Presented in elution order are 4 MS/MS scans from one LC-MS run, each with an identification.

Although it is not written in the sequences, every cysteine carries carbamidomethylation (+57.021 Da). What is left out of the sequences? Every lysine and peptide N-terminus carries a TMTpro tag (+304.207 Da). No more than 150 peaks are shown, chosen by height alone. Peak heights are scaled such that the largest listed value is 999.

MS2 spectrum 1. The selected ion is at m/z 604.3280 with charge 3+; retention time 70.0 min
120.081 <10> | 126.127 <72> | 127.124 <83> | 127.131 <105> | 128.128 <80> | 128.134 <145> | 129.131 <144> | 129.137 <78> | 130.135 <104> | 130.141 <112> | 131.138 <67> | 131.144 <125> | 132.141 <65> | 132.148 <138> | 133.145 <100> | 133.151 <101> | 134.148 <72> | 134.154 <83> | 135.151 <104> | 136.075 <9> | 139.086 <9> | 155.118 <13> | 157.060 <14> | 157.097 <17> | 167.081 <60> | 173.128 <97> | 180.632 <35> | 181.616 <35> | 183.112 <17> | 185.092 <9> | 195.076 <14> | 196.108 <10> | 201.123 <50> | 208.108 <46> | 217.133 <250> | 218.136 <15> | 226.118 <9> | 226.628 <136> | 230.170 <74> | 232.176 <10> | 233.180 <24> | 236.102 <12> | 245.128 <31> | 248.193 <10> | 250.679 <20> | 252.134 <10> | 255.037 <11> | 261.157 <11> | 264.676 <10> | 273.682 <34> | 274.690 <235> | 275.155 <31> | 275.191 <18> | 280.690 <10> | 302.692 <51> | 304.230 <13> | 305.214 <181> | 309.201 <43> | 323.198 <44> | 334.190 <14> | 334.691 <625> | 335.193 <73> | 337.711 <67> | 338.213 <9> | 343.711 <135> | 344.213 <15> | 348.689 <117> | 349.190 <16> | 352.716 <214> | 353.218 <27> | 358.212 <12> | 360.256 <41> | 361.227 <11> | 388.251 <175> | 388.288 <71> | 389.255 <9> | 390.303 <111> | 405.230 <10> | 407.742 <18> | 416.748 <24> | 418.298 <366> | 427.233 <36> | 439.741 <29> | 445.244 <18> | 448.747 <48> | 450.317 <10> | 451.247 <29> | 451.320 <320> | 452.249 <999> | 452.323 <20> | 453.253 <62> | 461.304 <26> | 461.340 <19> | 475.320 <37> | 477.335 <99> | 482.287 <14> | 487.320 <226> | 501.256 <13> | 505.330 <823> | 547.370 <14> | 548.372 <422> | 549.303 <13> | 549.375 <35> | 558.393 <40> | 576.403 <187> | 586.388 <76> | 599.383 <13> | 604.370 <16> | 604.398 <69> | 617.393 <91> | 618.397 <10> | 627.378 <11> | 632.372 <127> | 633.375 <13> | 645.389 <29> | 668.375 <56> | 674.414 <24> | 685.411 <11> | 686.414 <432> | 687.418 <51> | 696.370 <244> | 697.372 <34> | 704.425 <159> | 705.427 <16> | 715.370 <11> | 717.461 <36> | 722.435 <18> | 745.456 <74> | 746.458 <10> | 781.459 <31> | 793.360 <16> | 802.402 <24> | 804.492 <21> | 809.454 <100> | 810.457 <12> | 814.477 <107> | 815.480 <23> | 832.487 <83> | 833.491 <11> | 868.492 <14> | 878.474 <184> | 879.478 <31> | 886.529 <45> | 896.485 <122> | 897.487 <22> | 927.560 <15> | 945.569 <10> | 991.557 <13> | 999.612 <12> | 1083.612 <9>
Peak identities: 451.320 is y1 +K, 548.372 is y2 +P, 274.690 is y2^2, 715.370 is y3 +S[Phospho], 802.402 is y4 +S, 452.249 is b1 +M[Oxidation], 549.303 is b2 +P, 696.370 is b3 +F, 809.454 is b4 +L, 896.485 is b5 +S, 617.393 is y3-H3PO4, 309.201 is y3-H3PO4^2, 704.425 is y4-H3PO4, 352.716 is y4-H3PO4^2, 632.372 is b3-CH4SO, 745.456 is b4-CH4SO, 832.487 is b5-CH4SO, 878.474 is b5-H2O, 945.569 is b6-CH4SO, 991.557 is b6-H2O, 668.375 is a3, 781.459 is a4, 868.492 is a5, 358.212 is internal-PFL, 445.244 is internal-PFLS, 120.081 is imm(F), 305.214 is intact tag, 126.127 is tag reporter, 127.124 is tag reporter, 127.131 is tag reporter, 128.128 is tag reporter, 128.134 is tag reporter, 129.131 is tag reporter, 129.137 is tag reporter, 130.135 is tag reporter, 130.141 is tag reporter, 131.138 is tag reporter, 131.144 is tag reporter, 132.141 is tag reporter, 132.148 is tag reporter, 133.145 is tag reporter, 133.151 is tag reporter, 134.148 is tag reporter, 134.154 is tag reporter, 135.151 is tag reporter, 275.191 is y2^2 iso1, 353.218 is y4-H3PO4^2 iso1, 452.323 is y1 iso1, 453.253 is b1 iso1, 549.375 is y2 iso1, 618.397 is y3-H3PO4 iso1, 633.375 is b3-CH4SO iso1, 697.372 is b3 iso1, 705.427 is y4-H3PO4 iso1, 746.458 is b4-CH4SO iso1, 810.457 is b4 iso1, 833.491 is b5-CH4SO iso1, 879.478 is b5-H2O iso1, 897.487 is b5 iso1
Candidate sequences: {"M[Oxidation]PFLSISS[Phospho]PK": "very strong"}
Mods: oxidation on M1 and phosphorylation on S8
Chemical formula: C67[13C]14H134N13[15N]4O24PS
Theoretical neutral mass: 1809.9597 Da
Share of listed intensity explained: 50%
Organism: Homo sapiens

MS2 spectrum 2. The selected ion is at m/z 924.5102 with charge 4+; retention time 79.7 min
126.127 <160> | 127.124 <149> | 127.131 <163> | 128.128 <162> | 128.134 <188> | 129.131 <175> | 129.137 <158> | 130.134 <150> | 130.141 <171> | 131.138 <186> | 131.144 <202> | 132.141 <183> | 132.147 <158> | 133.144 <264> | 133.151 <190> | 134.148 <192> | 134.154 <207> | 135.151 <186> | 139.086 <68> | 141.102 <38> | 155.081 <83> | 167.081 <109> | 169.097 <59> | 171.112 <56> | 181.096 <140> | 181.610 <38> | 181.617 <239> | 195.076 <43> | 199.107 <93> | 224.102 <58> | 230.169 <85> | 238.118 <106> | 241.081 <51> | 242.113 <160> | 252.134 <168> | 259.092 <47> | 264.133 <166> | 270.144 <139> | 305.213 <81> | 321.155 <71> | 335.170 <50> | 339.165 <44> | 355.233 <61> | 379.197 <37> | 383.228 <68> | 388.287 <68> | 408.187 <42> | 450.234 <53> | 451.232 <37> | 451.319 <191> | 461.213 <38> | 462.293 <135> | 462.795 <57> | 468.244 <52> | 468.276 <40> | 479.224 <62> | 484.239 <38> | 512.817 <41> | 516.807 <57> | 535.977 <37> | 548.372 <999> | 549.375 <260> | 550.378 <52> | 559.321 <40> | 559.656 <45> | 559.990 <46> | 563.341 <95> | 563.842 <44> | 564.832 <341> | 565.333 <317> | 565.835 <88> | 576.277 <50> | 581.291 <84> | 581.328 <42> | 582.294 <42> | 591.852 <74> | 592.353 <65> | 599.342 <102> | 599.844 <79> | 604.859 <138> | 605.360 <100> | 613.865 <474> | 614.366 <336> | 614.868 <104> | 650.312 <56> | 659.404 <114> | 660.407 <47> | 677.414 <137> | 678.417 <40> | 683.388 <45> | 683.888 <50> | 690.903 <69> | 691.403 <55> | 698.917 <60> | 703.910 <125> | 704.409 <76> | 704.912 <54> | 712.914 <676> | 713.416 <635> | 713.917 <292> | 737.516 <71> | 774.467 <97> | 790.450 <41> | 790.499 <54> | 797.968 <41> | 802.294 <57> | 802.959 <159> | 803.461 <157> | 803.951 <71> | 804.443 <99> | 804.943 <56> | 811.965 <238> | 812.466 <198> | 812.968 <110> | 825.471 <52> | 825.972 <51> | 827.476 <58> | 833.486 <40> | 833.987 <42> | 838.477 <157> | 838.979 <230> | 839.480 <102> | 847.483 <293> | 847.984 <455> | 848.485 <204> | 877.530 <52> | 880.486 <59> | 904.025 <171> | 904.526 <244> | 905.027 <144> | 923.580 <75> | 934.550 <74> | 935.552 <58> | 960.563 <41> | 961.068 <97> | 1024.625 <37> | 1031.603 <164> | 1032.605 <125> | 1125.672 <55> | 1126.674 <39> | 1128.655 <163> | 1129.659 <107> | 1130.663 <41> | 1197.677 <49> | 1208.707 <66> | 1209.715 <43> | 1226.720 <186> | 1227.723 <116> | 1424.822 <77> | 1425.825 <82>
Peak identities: 451.319 is y1 +K, 548.372 is y2 +P, 677.414 is y3 +E, 790.499 is y4 +L, 877.530 is y5 +S, 934.550 is y6 +G, 1031.603 is y7 +P, 1128.655 is y8 +P, 564.832 is y8^2, 737.516 is b1 +K, 462.293 is b3^2 +AD, 1024.625 is b4 +T, 512.817 is b4^2, 1125.672 is b5 +T, 563.341 is b5^2, 1226.720 is b6 +T, 613.865 is b6^2, 1424.822 is b8 +PT, 712.914 is b8^2, 811.965 is b10^2 +PT, 847.483 is b11^2 +A, 904.025 is b12^2 +I, 960.563 is b13^2 +L, 659.404 is y3-H2O, 1197.677 is y9-H3PO4, 599.342 is y9-H3PO4^2, 683.388 is y11-H3PO4^2, 1208.707 is b6-H2O, 604.859 is b6-H2O^2, 703.910 is b8-H2O^2, 802.959 is b10-H2O^2, 838.477 is b11-H2O^2, 141.102 is internal-AP-CO, 155.081 is internal-PG, 169.097 is internal-AP, 171.112 is internal-TP-CO, 181.096 is internal-TP-H2O, 199.107 is internal-TP, 224.102 is internal-PGS-H2O, 242.113 is internal-PGS, 252.134 is internal-PPG, 270.144 is internal-PTA, 339.165 is internal-PGSP, 383.228 is internal-PTAI, 468.244 is internal-PTPTA, 484.239 is internal-PGSLE, 581.291 is internal-PPGSLE, 581.328 is internal-PTPTAI, 305.213 is intact tag, 126.127 is tag reporter, 127.124 is tag reporter, 127.131 is tag reporter, 128.128 is tag reporter, 128.134 is tag reporter, 129.131 is tag reporter, 129.137 is tag reporter, 130.134 is tag reporter, 130.141 is tag reporter, 131.138 is tag reporter, 131.144 is tag reporter, 132.141 is tag reporter, 132.147 is tag reporter, 133.144 is tag reporter, 133.151 is tag reporter, 134.148 is tag reporter, 134.154 is tag reporter, 135.151 is tag reporter, 462.795 is b3^2 iso1, 549.375 is y2 iso1, 550.378 is y2 iso2, 563.842 is b5^2 iso1, 565.333 is y8^2 iso1, 565.835 is y8^2 iso2, 582.294 is internal-PPGSLE iso1, 599.844 is y9-H3PO4^2 iso1, 605.360 is b6-H2O^2 iso1, 614.366 is b6^2 iso1, 614.868 is b6^2 iso2, 660.407 is y3-H2O iso1, 678.417 is y3 iso1, 683.888 is y11-H3PO4^2 iso1, 704.409 is b8-H2O^2 iso1, 704.912 is b8-H2O^2 iso2, 713.416 is b8^2 iso1, 713.917 is b8^2 iso2, 803.461 is b10-H2O^2 iso1, 812.466 is b10^2 iso1, 812.968 is b10^2 iso2, 838.979 is b11-H2O^2 iso1, 839.480 is b11-H2O^2 iso2, 847.984 is b11^2 iso1, 848.485 is b11^2 iso2, 904.526 is b12^2 iso1, 905.027 is b12^2 iso2, 935.552 is y6 iso1, 1032.605 is y7 iso1, 1126.674 is b5 iso1, 1129.659 is y8 iso1, 1130.663 is y8 iso2, 1209.715 is b6-H2O iso1, 1227.723 is b6 iso1, 1425.825 is b8 iso1
Candidate sequences: {"KADTTTPTPTAILAPGSPAS[Phospho]PPGSLEPK": "very strong"}
Mods: phosphorylation on S20
Chemical formula: C143[13C]21H272N33[15N]6O53P
Theoretical neutral mass: 3694.0052 Da
Share of listed intensity explained: 83%
Organism: Homo sapiens

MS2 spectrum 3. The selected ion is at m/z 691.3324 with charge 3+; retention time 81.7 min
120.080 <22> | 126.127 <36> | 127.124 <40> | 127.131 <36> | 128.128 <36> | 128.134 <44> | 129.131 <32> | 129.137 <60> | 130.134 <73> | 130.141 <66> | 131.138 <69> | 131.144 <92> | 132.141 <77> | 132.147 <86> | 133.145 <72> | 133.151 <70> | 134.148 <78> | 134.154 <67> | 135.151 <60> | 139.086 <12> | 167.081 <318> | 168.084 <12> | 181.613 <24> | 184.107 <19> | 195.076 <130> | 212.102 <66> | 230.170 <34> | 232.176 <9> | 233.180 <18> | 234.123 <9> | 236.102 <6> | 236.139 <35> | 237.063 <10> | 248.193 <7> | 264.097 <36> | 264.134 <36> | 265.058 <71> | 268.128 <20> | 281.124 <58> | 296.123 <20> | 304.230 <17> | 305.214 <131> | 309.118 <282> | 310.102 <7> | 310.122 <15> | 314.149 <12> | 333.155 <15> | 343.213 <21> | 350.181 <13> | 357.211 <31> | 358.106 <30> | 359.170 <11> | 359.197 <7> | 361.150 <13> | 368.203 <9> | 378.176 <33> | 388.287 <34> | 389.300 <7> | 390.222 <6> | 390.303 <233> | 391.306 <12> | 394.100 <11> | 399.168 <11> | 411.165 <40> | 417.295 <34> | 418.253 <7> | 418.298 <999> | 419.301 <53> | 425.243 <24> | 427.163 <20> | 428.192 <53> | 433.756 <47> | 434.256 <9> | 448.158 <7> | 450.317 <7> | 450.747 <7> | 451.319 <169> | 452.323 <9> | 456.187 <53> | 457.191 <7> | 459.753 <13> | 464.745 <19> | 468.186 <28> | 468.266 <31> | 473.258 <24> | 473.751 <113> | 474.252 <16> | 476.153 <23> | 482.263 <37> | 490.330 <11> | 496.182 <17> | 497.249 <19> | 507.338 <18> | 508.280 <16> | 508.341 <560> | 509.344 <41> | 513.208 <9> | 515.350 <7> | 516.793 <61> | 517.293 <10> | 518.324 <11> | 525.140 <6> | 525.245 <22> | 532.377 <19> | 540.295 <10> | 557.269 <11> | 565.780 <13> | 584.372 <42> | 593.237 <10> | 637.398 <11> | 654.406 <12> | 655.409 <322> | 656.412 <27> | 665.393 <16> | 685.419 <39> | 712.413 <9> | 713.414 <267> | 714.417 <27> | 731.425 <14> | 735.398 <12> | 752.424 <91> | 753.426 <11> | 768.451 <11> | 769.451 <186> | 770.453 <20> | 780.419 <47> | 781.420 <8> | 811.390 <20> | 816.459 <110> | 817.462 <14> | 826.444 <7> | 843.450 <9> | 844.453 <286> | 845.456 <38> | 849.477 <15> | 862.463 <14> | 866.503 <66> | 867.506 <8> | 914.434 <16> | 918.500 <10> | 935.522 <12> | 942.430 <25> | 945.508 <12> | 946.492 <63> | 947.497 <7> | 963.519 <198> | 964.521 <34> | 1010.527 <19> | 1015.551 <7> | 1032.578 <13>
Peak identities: 451.319 is y1 +K, 508.341 is y2 +G, 655.409 is y3 +F, 769.451 is y4 +N, 866.503 is y5 +P, 433.756 is y5^2, 565.780 is y7^2 +PS[Phospho], 418.298 is b1 +I, 515.350 is b2 +P, 811.390 is b4 +S[Phospho]E, 942.430 is b5 +M, 490.330 is y2-H2O, 637.398 is y3-H2O, 752.424 is y4-NH3, 849.477 is y5-NH3, 425.243 is y5-NH3^2, 935.522 is y6-H3PO4, 468.266 is y6-H3PO4^2, 1032.578 is y7-H3PO4, 516.793 is y7-H3PO4^2, 557.269 is y7-NH3^2, 584.372 is b3-H3PO4, 713.414 is b4-H3PO4, 844.453 is b5-H3PO4, 390.303 is a1, 914.434 is a5, 184.107 is internal-PN-CO, 212.102 is internal-PN, 237.063 is internal-PS[Phospho]-CO, 265.058 is internal-PS[Phospho], 359.170 is internal-PNF, 394.100 is internal-PS[Phospho]E, 476.153 is internal-PS[Phospho]PN, 525.140 is internal-PS[Phospho]EM, 120.080 is imm(F), 305.214 is intact tag, 126.127 is tag reporter, 127.124 is tag reporter, 127.131 is tag reporter, 128.128 is tag reporter, 128.134 is tag reporter, 129.131 is tag reporter, 129.137 is tag reporter, 130.134 is tag reporter, 130.141 is tag reporter, 131.138 is tag reporter, 131.144 is tag reporter, 132.141 is tag reporter, 132.147 is tag reporter, 133.145 is tag reporter, 133.151 is tag reporter, 134.148 is tag reporter, 134.154 is tag reporter, 135.151 is tag reporter, 391.306 is a1 iso1, 419.301 is b1 iso1, 434.256 is y5^2 iso1, 452.323 is y1 iso1, 509.344 is y2 iso1, 517.293 is y7-H3PO4^2 iso1, 656.412 is y3 iso1, 714.417 is b4-H3PO4 iso1, 753.426 is y4-NH3 iso1, 770.453 is y4 iso1, 845.456 is b5-H3PO4 iso1, 867.506 is y5 iso1
Candidate sequences: {"IPS[Phospho]EMPS[Phospho]PNFGK": "very strong"}
Mods: phosphorylation on S3 and phosphorylation on S7
Chemical formula: C74[13C]14H142N16[15N]4O30P2S
Theoretical neutral mass: 2070.9748 Da
Share of listed intensity explained: 66%
Organism: Homo sapiens

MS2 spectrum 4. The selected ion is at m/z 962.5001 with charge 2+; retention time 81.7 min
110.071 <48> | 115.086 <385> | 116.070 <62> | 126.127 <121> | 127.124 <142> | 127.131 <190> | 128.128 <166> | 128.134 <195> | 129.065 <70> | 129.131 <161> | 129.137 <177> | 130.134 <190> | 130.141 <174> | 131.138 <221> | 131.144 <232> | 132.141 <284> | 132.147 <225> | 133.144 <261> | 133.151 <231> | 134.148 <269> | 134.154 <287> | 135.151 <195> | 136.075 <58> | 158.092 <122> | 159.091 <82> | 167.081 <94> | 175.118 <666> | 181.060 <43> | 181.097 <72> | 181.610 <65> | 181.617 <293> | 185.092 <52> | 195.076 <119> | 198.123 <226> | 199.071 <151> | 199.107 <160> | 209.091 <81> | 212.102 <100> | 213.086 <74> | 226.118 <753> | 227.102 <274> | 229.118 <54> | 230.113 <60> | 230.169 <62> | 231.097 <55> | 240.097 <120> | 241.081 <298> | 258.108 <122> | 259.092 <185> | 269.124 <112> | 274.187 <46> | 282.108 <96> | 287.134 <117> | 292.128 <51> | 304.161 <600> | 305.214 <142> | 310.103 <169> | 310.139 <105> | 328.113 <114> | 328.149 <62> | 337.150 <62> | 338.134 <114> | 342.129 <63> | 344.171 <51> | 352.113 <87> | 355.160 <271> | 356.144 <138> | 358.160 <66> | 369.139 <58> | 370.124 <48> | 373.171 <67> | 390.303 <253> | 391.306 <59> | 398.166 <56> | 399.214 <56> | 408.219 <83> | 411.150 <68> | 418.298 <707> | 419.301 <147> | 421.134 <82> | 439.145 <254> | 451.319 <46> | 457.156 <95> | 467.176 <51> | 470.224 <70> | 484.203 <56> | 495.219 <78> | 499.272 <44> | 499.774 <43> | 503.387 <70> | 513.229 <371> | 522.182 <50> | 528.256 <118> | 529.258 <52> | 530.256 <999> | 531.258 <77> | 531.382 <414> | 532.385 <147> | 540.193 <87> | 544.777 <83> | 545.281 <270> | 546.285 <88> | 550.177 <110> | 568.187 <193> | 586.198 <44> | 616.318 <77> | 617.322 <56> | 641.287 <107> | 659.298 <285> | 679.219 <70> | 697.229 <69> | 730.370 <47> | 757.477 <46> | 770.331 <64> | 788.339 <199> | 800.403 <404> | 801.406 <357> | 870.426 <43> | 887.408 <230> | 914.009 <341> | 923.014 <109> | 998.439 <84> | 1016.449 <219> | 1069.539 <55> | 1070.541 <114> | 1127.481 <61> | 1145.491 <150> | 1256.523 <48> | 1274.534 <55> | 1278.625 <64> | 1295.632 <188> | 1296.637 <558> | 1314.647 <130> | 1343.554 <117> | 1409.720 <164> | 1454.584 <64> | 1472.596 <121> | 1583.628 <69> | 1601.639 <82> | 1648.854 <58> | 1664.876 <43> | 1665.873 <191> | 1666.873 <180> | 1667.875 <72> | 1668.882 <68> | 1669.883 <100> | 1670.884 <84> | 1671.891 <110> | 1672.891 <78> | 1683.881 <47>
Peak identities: 175.118 is y1 +R, 545.281 is y4 +PSW, 616.318 is y5 +A, 800.403 is y7 +PS, 484.203 is y8^2 +S[Phospho], 418.298 is b1 +L, 531.382 is b2 +L, 757.477 is b4 +PE, 158.092 is y1-NH3, 344.171 is y2-NH3, 528.256 is y4-NH3, 1069.539 is y10-H3PO4, 1295.632 is y12-H3PO4, 390.303 is a1, 503.387 is a2, 310.139 is internal-PET-H2O, 328.149 is internal-PET, 159.091 is imm(W), 305.214 is intact tag, 126.127 is tag reporter, 127.124 is tag reporter, 127.131 is tag reporter, 128.128 is tag reporter, 128.134 is tag reporter, 129.131 is tag reporter, 129.137 is tag reporter, 130.134 is tag reporter, 130.141 is tag reporter, 131.138 is tag reporter, 131.144 is tag reporter, 132.141 is tag reporter, 132.147 is tag reporter, 133.144 is tag reporter, 133.151 is tag reporter, 134.148 is tag reporter, 134.154 is tag reporter, 135.151 is tag reporter, 391.306 is a1 iso1, 419.301 is b1 iso1, 529.258 is y4-NH3 iso1, 532.385 is b2 iso1, 546.285 is y4 iso1, 617.322 is y5 iso1, 801.406 is y7 iso1
Candidate sequences: {"LLPETVS[Phospho]PSAPSWR": "strong", "LLPET[Phospho]VSPSAPSWR": "very weak"}
These differ only in where the modification sits.
Mods: phosphorylation on S7
Chemical formula: C78[13C]7H136N19[15N]2O27P
Theoretical neutral mass: 1922.9828 Da
Share of listed intensity explained: 38%
Organism: Homo sapiens

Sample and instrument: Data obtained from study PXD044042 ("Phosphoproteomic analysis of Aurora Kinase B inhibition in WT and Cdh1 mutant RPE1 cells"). The sample was prepared from Homo sapiens. Urea lysis, reduction/alkylation, LysC/trypsin digestion, TMT16 labelling, pooling, Fe-NTA phosphopeptide enrichment, StageTip desalting; hrMS2 on Orbitrap Eclipse (flow-through fractionated by basic reverse phase for RTS-SPS-MS3). Sample details: strain: RPE1; material: cells; tmt mix: wild type and Cdh1 mutant, barasertib and untreated. For digestion, trypsin was used. The fragmentation method was HCD, and the measurements were made on Orbitrap Eclipse.